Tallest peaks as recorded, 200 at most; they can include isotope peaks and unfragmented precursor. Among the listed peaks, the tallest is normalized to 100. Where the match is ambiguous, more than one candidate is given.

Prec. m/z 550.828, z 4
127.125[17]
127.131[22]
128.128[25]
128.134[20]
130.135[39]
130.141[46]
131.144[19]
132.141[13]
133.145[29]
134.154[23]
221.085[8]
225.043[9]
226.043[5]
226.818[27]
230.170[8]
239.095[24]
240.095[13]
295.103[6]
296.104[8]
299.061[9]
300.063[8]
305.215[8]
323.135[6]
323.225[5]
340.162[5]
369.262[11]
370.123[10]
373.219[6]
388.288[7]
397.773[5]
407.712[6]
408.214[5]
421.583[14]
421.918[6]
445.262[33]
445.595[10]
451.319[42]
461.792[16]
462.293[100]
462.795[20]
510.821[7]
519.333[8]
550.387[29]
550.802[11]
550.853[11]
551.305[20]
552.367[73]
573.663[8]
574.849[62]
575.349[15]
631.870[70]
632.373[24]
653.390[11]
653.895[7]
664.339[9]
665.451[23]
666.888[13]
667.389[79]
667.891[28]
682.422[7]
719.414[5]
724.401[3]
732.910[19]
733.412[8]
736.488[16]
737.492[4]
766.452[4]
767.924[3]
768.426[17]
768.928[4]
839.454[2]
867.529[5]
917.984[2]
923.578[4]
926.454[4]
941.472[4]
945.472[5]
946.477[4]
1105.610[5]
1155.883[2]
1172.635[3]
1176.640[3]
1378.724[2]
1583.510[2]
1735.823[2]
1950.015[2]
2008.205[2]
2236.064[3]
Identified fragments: 451.319 (y1 +K[TMTpro]), 665.451 (y3 +IT), 736.488 (y4 +A), 867.529 (y5 +M), 369.262 (b1^2 +[TMTpro]-K[TMTpro]), 397.773 (b2^2 +G), 923.578 (b3 +E), 462.293 (b3^2), 510.821 (b4^2 +P), 574.849 (b5^2 +Q), 631.870 (b6^2 +N), 667.389 (b7^2 +A), 732.910 (b8^2 +M), 768.426 (b9^2 +A), 724.401 (b8-17^2), 340.162 (internal PQN), 305.215 (cleaved tag), 127.125 (tag reporter), 127.131 (tag reporter), 128.128 (tag reporter), 128.134 (tag reporter), 130.135 (tag reporter), 130.141 (tag reporter), 131.144 (tag reporter), 132.141 (tag reporter), 133.145 (tag reporter), 134.154 (tag reporter), 462.795 (b3^2 iso1), 575.349 (b5^2 iso1), 632.373 (b6^2 iso1), 667.891 (b7^2 iso1), 733.412 (b8^2 iso1), 737.492 (y4 iso1), 768.928 (b9^2 iso1)
Best match: [TMTpro]-K[TMTpro]GEPQNAMAITK[TMTpro]
How sure: 0.99
Modifications: a TMTpro tag on the N-terminus, a TMTpro tag on K1 and a TMTpro tag on K12; Bonds covered: 10 of 11; From protein: Uncharacterized protein (Bd2369, Q6MKL9); Precursor neutral mass: 2199.283 Da; Order not fixed by the main ion series: I10-T11

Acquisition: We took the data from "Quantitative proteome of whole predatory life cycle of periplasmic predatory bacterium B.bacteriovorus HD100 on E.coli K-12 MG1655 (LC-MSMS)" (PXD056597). In terms of species, the sample is from Bdellovibrio bacteriovorus HD100. The sample: strain: HD100 and K-12 MG1655; material: cell pellet; genotype: wild type; medium: Ca/HEPES buffer. enzyme=trypsin. Instrument of acquisition: Orbitrap Fusion Lumos.